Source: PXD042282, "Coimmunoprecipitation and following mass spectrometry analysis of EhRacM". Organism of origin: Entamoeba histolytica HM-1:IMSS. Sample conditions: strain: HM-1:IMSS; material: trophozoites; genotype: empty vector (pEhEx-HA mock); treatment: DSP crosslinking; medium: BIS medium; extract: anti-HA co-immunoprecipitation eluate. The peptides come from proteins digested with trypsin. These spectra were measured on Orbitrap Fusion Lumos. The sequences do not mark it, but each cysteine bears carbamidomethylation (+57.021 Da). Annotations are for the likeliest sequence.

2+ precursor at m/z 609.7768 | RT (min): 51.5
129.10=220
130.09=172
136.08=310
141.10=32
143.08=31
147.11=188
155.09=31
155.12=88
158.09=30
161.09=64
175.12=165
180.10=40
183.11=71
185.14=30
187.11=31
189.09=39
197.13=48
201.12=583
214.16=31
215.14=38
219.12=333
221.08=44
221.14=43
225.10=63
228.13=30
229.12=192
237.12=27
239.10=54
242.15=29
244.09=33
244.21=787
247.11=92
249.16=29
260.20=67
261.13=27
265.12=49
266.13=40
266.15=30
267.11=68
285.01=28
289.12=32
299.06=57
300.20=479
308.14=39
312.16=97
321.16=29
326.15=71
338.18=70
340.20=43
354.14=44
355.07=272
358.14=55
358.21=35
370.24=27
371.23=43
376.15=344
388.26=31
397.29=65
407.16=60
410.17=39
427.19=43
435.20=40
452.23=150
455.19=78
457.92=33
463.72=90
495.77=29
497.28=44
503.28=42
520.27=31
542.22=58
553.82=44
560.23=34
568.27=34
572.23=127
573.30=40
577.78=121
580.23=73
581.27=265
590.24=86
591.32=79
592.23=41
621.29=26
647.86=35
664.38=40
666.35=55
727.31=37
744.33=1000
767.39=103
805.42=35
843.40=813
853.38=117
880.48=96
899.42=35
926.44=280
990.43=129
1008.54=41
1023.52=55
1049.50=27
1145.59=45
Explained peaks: 136.08 (imm Y) | 158.09 (y1-NH3) | 175.12 (y1) | 201.12 (a2) | 229.12 (b2) | 312.16 (b3-CH4SO) | 321.16 (y2-NH3) | 338.18 (y2) | 358.14 (b3-H2O) | 376.15 (b3) | 407.16 (internal YEN) | 410.17 (internal M[+15.9949]VY) | 435.20 (y3-NH3) | 452.23 (y3) | 577.78 (precursor-CH4SO²⁺) | 581.27 (y4) | 727.31 (y5-NH3) | 744.33 (y5) | 843.40 (y6) | 926.44 (y7-CH4SO) | 990.43 (y7)
Leading candidate: DLM[+15.9949]VYENYR (prob. 0.99)
Calculated monoisotopic mass: 1217.5387 Da
Error: +0.3 ppm
Explained intensity: 45%
Source protein: Uncharacterized protein (EHI_035980, C4M7F7)
Position in protein: 299-307
Measured neutral mass: 1217.539 Da
Order not fixed by the main ion series: D1-L2